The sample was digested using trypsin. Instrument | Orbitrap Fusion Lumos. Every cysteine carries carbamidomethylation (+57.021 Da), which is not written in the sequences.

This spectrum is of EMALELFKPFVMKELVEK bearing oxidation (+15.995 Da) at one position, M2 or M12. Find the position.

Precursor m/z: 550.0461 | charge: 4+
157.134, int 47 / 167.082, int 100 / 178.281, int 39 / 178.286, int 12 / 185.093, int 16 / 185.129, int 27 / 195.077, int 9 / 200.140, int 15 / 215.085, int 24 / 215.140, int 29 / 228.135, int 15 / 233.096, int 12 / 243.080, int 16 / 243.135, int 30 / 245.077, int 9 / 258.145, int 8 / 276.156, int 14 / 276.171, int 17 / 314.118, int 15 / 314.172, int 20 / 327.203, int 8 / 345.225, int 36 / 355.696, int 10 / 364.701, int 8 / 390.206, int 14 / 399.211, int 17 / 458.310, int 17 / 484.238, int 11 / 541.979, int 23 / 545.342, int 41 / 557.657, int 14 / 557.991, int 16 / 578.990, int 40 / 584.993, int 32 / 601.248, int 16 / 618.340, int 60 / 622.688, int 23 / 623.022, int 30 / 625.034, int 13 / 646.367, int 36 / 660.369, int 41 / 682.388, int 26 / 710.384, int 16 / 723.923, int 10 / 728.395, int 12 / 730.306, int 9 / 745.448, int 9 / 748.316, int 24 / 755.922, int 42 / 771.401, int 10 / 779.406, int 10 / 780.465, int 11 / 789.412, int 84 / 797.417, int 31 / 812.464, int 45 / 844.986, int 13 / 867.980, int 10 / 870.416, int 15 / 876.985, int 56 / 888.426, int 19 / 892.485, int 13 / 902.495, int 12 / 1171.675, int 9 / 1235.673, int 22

The modification is on M12: EMALELFKPFVM(+15.99)KELVEK. The signal assigned to y10²⁺ at 618.340, y13²⁺ at 812.464 and y14²⁺ at 876.985 is compatible with M12 and not with M2.

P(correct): 99%
Annotation: a2 (233.096); b2-H2O (243.080); y2-H2O (258.145); y2 (276.156); b3-H2O (314.118); int ALE (314.172); int ELF (390.206); y13³⁺ (541.979); y14³⁺ (584.993); y10²⁺ (618.340); y15³⁺ (622.688); y15³⁺ iso1 (623.022); y16³⁺ (646.367); y11²⁺ (682.388); y12-CH4SO²⁺ (723.923); y6 (745.448); y12²⁺ (755.922); y13-CH4SO²⁺ (780.465); y13²⁺ (812.464); y14-CH4SO²⁺ (844.986); y14-H2O²⁺ (867.980); y14²⁺ (876.985); y7 (892.485); y10-CH4SO (1171.675); y10 (1235.673)